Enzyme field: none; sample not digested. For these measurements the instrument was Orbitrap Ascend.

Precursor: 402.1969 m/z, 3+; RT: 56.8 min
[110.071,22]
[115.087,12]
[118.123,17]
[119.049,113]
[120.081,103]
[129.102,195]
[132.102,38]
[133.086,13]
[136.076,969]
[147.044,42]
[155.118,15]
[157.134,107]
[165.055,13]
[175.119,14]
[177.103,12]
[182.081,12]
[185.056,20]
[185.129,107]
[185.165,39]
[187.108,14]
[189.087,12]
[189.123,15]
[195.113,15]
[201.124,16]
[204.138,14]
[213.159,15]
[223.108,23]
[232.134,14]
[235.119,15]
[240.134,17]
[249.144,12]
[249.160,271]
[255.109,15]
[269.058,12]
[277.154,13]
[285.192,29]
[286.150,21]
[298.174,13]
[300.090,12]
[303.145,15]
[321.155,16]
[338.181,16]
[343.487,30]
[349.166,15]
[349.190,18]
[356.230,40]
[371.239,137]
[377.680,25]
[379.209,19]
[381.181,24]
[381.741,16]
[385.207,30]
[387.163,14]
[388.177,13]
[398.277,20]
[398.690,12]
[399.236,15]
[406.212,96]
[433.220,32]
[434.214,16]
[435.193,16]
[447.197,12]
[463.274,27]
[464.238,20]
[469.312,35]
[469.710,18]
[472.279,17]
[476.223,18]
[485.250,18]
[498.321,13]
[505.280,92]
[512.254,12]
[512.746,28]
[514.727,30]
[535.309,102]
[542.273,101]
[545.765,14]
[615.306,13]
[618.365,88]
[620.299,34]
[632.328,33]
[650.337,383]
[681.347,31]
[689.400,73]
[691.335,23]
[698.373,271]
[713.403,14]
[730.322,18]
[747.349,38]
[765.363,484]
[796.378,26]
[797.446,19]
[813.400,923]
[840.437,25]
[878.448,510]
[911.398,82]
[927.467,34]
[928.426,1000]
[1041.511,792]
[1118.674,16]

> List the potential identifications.
YIDDRGFRY
Reliability: 0.99
Close rivals: -

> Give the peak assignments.
928.43 [y7]; 136.08 [imm(Y)]; 813.40 [y6]; 1041.51 [y8]; 698.37 [y5]; 249.16 [a2]; 120.08 [imm(F)]; 542.27 [y4]; 911.40 [y7-NH3]; 681.35 [y5-NH3]; 512.75 [y8-NH3 2+]; 796.38 [y6-NH3]; 485.25 [y3]; 476.22 [internal DRGF]; 321.16 [y2-NH3]; 338.18 [y2]; 387.16 [internal DDR]; 277.15 [b2]; 512.25 [b8 2+]; 182.08 [y1]; 398.69 [y6-NH3 2+]
Probable second peptide in the scan: IALVGKAM, 2+, precursor 401.75. Ions: 185.13 [b2]; 349.19 [y3]; 406.21 [y4]; 505.28 [y5]; 618.37 [y6]; 689.40 [y7]